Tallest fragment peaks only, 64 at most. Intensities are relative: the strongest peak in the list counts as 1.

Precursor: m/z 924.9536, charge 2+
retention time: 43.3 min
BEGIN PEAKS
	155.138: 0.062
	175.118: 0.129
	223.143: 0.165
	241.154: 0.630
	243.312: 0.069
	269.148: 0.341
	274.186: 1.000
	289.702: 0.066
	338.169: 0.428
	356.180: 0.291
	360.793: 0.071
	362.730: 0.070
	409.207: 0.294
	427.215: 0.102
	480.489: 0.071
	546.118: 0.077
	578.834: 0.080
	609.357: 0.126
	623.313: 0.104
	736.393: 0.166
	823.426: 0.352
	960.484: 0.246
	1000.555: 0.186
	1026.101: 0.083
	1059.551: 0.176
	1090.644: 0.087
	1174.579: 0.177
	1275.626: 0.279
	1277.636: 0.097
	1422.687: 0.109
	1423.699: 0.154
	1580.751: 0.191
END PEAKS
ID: [+26.0157]-ELSAFTDVHSLSFDVR - probable
Modified residues: an acetaldehyde adduct on the N-terminus
Calculated mass: 1847.9054 Da
Precursor mass error: -6.9 ppm
Backbone bonds with an ion: 12 of 15
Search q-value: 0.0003
Protein match: Short-chain dehydrogenase/reductase SDR (Fjoh_0713, A5FM21)
Location: 45-60
Species: Flavobacterium johnsoniae
Fragment assignments: y1 at 175.12, a2 at 241.15, b2 at 269.15, y2 at 274.19, b3-H2O at 338.17, b3 at 356.18, b4-H2O at 409.21, b4 at 427.22, y5 at 623.31, y6 at 736.39, y7 at 823.43, y8 at 960.48, y9 at 1059.55, y10 at 1174.58, y11 at 1275.63, y12 at 1422.69, y12 isotope at 1423.70, y14 at 1580.75

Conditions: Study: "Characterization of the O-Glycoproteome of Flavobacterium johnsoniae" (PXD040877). The sample originates from Flavobacterium johnsoniae UW101. Conditions of this sample: strain: UW101; material: soluble fraction; extract: SDS-PAGE gel bands, trypsin digest. Peptides were generated by digestion with trypsin. Instrument | Orbitrap Fusion Lumos.